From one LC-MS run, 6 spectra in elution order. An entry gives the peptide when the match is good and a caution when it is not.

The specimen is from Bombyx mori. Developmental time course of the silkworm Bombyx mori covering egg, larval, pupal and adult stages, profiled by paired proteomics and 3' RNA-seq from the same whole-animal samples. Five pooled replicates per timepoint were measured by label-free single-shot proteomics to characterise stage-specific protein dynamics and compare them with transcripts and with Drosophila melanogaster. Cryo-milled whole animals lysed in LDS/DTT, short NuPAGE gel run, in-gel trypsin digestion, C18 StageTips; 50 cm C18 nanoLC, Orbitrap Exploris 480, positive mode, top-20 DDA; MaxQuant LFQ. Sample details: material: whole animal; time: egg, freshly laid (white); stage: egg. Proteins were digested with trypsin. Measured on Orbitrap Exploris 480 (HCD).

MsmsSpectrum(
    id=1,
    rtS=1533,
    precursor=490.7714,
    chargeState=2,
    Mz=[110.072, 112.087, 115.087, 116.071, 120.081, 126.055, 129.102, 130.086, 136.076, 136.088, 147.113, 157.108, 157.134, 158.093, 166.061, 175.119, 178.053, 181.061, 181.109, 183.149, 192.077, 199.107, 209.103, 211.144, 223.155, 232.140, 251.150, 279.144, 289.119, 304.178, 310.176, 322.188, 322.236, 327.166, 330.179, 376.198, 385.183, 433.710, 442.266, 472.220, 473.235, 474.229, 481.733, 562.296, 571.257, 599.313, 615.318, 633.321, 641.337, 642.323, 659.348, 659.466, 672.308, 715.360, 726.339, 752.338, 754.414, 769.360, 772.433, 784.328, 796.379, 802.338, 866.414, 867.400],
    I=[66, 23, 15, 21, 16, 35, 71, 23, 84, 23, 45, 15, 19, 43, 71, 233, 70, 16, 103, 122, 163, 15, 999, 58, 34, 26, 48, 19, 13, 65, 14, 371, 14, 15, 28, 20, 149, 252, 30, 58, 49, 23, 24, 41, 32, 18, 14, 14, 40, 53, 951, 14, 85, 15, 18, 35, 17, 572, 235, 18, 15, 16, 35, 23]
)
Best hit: not identified

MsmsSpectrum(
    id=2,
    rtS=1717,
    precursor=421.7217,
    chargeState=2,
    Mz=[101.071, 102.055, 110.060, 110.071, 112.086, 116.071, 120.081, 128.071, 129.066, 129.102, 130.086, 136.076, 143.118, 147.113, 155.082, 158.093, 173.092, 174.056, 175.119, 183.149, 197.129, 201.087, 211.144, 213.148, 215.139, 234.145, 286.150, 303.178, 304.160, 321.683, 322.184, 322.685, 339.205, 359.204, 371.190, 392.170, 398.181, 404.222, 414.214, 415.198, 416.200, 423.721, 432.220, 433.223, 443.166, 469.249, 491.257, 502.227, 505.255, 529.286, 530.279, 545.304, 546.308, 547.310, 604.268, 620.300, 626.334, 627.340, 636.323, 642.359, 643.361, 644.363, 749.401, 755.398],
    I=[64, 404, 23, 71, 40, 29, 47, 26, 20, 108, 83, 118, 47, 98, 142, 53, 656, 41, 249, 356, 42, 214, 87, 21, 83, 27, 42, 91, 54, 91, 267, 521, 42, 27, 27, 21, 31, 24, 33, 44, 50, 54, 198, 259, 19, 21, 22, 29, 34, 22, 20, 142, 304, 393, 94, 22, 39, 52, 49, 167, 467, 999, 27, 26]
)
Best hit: AEPLQER
Reliability: highly likely
Fragment ions:
- y1+, 175.119
- y2+, 304.160
- y3+, 432.220
- y4+, 545.304
- y5+, 642.359
- y5++, 321.683
- b2+, 201.087
- y1-NH3+, 158.093
- y2-H2O+, 286.150
- y3-H2O+, 414.214
- y3-NH3+, 415.198
- a2+, 173.092
- internal-PLQ, 339.205
- internal-LQE, 371.190
- imm. Q, 101.071
- imm. E, 102.055
- imm. R-NH3, 112.086

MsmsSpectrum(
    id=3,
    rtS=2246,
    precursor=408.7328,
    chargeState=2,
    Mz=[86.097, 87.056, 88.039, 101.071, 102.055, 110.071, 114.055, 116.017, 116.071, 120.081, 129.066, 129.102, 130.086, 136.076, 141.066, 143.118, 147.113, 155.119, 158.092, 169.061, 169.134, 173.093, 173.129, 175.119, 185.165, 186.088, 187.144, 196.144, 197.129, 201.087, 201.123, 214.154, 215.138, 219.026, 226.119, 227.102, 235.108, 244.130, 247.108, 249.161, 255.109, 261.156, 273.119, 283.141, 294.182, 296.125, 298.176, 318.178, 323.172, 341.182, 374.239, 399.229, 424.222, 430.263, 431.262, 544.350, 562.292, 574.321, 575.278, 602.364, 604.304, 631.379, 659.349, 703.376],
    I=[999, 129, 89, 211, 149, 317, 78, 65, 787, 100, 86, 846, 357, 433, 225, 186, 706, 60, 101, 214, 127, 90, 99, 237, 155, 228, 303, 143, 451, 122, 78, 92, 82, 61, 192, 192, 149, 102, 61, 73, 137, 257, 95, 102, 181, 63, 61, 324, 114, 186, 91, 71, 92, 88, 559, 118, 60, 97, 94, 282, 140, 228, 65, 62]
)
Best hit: ANSILGNK
Reliability: highly likely
Fragment ions:
- y1+, 147.113
- y2+, 261.156
- y3+, 318.178
- y4+, 431.262
- y5+, 544.350
- y6+, 631.379
- b2+, 186.088
- b3+, 273.119
- y1-H2O+, 129.102
- y1-NH3+, 130.086
- y2-NH3+, 244.130
- b2-NH3+, 169.061
- b3-H2O+, 255.109
- a2+, 158.092
- imm. L/I, 86.097
- imm. N, 87.056

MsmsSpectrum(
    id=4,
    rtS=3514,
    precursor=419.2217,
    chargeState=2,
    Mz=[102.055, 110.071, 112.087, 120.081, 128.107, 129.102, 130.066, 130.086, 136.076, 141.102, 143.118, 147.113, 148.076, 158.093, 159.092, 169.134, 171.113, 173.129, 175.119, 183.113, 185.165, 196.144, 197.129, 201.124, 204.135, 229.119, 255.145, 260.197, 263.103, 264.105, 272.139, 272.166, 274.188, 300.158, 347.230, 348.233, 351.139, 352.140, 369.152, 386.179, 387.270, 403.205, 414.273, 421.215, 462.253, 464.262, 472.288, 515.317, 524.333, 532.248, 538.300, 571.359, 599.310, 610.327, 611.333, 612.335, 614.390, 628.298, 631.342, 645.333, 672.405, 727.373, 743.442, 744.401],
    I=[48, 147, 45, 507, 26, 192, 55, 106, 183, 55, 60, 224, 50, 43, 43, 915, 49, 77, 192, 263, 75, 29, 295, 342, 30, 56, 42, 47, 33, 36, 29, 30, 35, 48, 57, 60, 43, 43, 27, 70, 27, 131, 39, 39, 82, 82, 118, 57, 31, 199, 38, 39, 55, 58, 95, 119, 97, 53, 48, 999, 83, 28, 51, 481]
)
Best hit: EVFDSLK
Reliability: more likely than not
Fragment ions:
- y1+, 147.113
- y2+, 260.197
- y3+, 347.230
- y4+, 462.253
- b2+, 229.119
- y1-H2O+, 129.102
- y1-NH3+, 130.086
- a1+, 102.055
- a2+, 201.124
- imm. F, 120.081

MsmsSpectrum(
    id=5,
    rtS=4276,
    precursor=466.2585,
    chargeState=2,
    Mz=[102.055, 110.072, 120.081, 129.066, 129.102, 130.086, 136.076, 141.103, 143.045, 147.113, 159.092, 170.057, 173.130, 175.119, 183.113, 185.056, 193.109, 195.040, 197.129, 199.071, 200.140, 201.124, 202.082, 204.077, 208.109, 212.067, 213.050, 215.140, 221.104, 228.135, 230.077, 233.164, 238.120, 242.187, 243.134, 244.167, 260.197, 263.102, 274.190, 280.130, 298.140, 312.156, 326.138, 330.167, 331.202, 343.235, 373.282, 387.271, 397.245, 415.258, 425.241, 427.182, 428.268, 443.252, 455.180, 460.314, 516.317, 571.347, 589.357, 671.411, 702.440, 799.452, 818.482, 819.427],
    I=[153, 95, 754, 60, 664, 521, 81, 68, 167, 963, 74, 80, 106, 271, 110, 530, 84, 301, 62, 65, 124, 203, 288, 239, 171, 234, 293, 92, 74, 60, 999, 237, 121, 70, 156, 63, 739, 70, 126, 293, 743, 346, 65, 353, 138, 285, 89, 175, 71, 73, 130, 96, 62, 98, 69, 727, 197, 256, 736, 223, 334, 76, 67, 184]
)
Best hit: DNIESIIK
Reliability: almost certain
Fragment ions:
- y1+, 147.113
- y2+, 260.197
- y3+, 373.282
- y4+, 460.314
- y5+, 589.357
- y6+, 702.440
- b2+, 230.077
- y1-H2O+, 129.102
- y1-NH3+, 130.086
- y2-H2O+, 242.187
- y5-H2O+, 571.347
- y7-NH3+, 799.452
- b2-H2O+, 212.067
- b2-NH3+, 213.050
- b3-NH3+, 326.138
- b4-NH3+, 455.180
- a2+, 202.082
- internal-SI-CO, 173.130
- internal-SI-H2O, 183.113
- internal-NI-CO, 200.140
- internal-SI, 201.124
- internal-IE-CO, 215.140
- internal-NI, 228.135
- internal-IE, 243.134
- internal-IES-H2O, 312.156
- internal-IES, 330.167
- internal-IESI, 443.252
- imm. E, 102.055

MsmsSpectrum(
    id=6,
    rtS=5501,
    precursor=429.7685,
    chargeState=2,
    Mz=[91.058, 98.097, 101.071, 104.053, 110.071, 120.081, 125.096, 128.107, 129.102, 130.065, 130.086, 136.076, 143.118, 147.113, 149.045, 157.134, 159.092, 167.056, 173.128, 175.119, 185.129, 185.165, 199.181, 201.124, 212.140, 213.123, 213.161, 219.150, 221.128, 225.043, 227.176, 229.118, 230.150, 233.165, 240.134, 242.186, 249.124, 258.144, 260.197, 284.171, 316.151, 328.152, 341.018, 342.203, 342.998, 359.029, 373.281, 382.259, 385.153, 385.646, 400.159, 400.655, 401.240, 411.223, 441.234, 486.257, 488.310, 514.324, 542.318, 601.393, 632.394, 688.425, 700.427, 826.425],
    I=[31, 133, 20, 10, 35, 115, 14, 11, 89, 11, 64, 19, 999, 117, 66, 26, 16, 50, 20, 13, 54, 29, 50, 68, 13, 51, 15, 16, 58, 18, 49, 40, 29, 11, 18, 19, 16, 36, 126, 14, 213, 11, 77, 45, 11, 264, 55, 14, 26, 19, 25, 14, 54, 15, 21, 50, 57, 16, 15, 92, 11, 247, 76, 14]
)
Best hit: LSGVELLK
Reliability: about even
Fragment ions:
- y1+, 147.113
- y2+, 260.197
- y3+, 373.281
- y5+, 601.393
- b2+, 201.124
- b3+, 258.144
- b5+, 486.257
- y1-H2O+, 129.102
- y1-NH3+, 130.086
- y2-H2O+, 242.186
- b3-H2O+, 240.134
- a2+, 173.128
- a3+, 230.150